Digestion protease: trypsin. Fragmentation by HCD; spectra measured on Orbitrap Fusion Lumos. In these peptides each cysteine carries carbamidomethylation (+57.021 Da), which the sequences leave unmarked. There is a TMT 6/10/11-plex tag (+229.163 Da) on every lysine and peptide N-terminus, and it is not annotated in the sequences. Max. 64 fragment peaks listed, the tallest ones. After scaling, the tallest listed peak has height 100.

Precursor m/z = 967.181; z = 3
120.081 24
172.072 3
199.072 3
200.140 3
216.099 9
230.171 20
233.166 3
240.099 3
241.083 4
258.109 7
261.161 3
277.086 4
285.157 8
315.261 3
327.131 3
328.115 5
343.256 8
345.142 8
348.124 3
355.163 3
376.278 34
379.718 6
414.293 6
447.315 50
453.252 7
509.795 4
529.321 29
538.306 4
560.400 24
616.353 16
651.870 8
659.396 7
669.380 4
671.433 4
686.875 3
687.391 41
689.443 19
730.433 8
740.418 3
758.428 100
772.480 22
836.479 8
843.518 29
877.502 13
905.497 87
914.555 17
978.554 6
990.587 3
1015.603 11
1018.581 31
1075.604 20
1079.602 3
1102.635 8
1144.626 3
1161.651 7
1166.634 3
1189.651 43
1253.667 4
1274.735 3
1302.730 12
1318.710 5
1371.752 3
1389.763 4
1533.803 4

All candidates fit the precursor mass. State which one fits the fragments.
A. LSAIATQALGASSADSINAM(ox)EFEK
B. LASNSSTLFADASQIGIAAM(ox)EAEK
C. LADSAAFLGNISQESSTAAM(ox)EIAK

LADSAAFLGNISQESSTAAM(ox)EIAK, listed as C.

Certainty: confident
Fragment assignments:
immonium F: 120.081
internal-GN: 172.072
internal-SQ: 216.099
tag ion: 230.171
internal-FL-CO: 233.166
internal-QE-H2O: 240.099
internal-QE: 258.109
internal-FL: 261.161
internal-M(ox)E: 277.086
internal-LGN: 285.157
a1: 315.261
internal-SQE-H2O: 327.131
b1: 343.256
internal-SQE: 345.142
internal-AM(ox)E: 348.124
y1: 376.278
b2: 414.293
y2: 447.315
b3: 529.321
y3: 560.400
b4: 616.353
a5: 659.396
b5-H2O: 669.380
y4-H2O: 671.433
b5: 687.391
y4: 689.443
a6: 730.433
b6-H2O: 740.418
b6: 758.428
y5-CH4SO: 772.480
y5: 836.479
y6-CH4SO: 843.518
a7: 877.502
b7: 905.497
y7-CH4SO: 914.555
y7: 978.554
a8: 990.587
y8-CH4SO: 1015.603
b8: 1018.581
b9: 1075.604
y8: 1079.602
y9-CH4SO: 1102.635
a10: 1161.651
y9: 1166.634
b10: 1189.651
y10: 1253.667
a11: 1274.735
b11: 1302.730
y11-CH4SO: 1318.710
b12-H2O: 1371.752
b12: 1389.763
y13-CH4SO: 1533.803